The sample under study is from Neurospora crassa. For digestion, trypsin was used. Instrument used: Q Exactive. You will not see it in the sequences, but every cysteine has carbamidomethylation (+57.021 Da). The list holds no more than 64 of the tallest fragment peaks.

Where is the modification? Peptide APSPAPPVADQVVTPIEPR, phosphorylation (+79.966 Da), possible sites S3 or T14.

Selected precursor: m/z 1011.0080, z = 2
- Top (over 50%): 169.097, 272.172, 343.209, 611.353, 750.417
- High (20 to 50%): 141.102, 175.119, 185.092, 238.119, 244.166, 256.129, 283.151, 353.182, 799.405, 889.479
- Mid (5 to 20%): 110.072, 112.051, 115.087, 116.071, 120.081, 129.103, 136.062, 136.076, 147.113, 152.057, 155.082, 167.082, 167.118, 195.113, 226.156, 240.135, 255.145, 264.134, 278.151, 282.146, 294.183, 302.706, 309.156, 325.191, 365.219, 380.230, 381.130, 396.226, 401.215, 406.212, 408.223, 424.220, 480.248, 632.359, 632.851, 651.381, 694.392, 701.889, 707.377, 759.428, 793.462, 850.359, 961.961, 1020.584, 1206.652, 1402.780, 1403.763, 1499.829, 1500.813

What is seen for b3+ at 256.129, b4+ at 353.182 and y14++ at 799.405 fits T14 and does not fit S3. site: T14 | peptide: APSPAPPVADQVVT[Phospho]PIEPR.

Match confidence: 99%
Assigned peaks: y1+ = 175.119 | y2+ = 272.172 | y3+ = 401.215 | y5+ = 611.353 | y14++ = 799.405 | b2+ = 169.097 | b3+ = 256.129 | b4+ = 353.182 | b5+ = 424.220 | y2-NH3+ = 255.145 | y6-H3PO4+ = 694.392 | y7-H3PO4+ = 793.462 | y9-H3PO4+ = 1020.584 | y11-H3PO4+ = 1206.652 | y13-H3PO4+ = 1402.780 | y13-H3PO4++ = 701.889 | y14-H3PO4+ = 1499.829 | y14-H3PO4++ = 750.417 | b3-H2O+ = 238.119 | b5-H2O+ = 406.212 | a2+ = 141.102 | a5+ = 396.226 | internal-PS-H2O = 167.082 | internal-PP-CO = 167.118 | internal-PS = 185.092 | internal-PP = 195.113 | internal-PSP-H2O = 264.134 | internal-PSP = 282.146 | internal-PPV = 294.183 | internal-APPV = 365.219 | internal-PPVAD = 480.248